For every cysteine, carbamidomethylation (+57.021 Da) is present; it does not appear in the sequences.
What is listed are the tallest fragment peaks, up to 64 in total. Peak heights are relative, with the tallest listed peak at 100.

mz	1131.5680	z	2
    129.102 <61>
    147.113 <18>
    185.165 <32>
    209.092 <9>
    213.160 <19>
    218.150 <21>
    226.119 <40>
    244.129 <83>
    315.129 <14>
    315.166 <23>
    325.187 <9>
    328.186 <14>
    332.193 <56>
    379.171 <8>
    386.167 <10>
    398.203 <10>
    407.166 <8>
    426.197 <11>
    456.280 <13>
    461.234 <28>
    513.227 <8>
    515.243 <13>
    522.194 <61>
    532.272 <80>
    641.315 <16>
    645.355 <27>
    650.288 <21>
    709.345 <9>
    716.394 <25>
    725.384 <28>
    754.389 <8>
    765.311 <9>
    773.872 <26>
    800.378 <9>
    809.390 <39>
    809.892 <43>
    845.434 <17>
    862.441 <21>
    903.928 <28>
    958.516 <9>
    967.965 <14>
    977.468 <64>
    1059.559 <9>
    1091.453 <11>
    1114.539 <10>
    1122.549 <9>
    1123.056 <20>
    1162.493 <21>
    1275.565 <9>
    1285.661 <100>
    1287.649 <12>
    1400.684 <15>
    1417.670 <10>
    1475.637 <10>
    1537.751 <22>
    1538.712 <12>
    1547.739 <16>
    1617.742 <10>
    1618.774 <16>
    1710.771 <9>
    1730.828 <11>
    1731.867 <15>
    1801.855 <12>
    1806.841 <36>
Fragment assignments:
147.113,y_1
218.150,y_2
332.193,y_3
461.234,y_4
532.272,y_5
645.355,y_6
716.394,y_7
845.434,y_8
958.516,y_9
1059.559,y_10
1285.661,y_12
1400.684,y_13
1537.751,y_14
1806.841,y_17
903.928,y_17 2+
213.160,b_2
328.186,b_3
456.280,b_4
725.384,b_7
862.441,b_8
977.468,b_9
709.345,b_13 2+
773.872,b_14 2+
809.390,b_15 2+
129.102,y_1-H2O
315.166,y_3-NH3
515.243,y_5-NH3
800.378,b_15-H2O 2+
185.165,a_2
1122.549,precursor-H2O 2+
1123.056,precursor-NH3 2+
244.129,internal DK
315.129,internal AEN
386.167,internal AENA
398.203,internal DKPG
407.166,internal PGDH
522.194,internal PGDHD
641.315,internal PETLEA
809.892,b_15 2+ M+1
Leading candidate: IVDKPGDHDPETLEAIAENAK [confident]
PTMs: none | Calculated monoisotopic mass: 2261.1176 Da | Backbone bonds with an ion: 16 of 20 | From protein: CCA tRNA nucleotidyltransferase 1, mitochondrial (TRNT1, Q96Q11) | Organism: Homo sapiens | Stretches of unproven order: I1-V2, P5-D7, P10-E11

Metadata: The sample was taken from Homo sapiens. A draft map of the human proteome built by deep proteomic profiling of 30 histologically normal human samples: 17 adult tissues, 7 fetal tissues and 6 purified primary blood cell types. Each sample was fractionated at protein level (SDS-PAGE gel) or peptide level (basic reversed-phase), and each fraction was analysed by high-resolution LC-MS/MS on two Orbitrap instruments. The sample: clinical group: histologically normal; time: adult; material: testis; extract: basic reversed-phase peptide fractionation; method: basic reversed-phase fractionation, LTQ Orbitrap Elite; fraction: 23. Protein cleavage by trypsin. Fragmentation by HCD.